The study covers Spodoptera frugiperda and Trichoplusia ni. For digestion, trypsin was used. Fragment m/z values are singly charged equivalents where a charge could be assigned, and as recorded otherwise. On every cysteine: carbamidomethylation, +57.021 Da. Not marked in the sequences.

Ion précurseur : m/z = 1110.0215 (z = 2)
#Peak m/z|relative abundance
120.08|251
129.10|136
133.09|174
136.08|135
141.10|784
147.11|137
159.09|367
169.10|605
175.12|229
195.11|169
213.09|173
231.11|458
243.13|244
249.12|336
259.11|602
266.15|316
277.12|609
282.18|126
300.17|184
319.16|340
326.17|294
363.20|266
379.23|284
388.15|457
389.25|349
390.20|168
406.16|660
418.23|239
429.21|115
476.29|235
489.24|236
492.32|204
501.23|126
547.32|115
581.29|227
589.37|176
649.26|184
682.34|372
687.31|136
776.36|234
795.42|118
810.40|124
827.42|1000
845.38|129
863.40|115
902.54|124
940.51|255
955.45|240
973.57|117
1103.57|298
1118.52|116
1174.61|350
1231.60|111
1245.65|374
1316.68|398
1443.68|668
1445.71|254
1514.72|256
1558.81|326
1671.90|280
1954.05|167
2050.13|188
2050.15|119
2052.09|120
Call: EFELWAPDLYCITYVGDK
Certainty: high
Next best: none
Modified residues: only the fixed ones
Chemical formula: C104H147N21O31S
Error: -0.4 ppm
Intensity explained: 44%
Neutral mass: 2218.028 Da
Order taken from the database: E1-F2, L4-W5, P7-D8, G16-D17
Matched peaks: immonium F = 120.08; y1-H2O = 129.10; immonium Y = 136.08; y1 = 147.11; immonium W = 159.09; a2 = 249.12; b2-H2O = 259.11; b2 = 277.12; y3 = 319.16; int. PDL = 326.17; b3-H2O = 388.15; int. FEL = 390.20; b3 = 406.16; y4 = 418.23; int. ELW = 429.21; int. PDLY = 489.24; b4-H2O = 501.23; y5 = 581.29; int. PDLYC = 649.26; y6 = 682.34; b5-H2O = 687.31; b6 = 776.36; y7 = 795.42; y8 = 955.45; y9 = 1118.52; y10 = 1231.60; y12 = 1443.68; y13 = 1514.72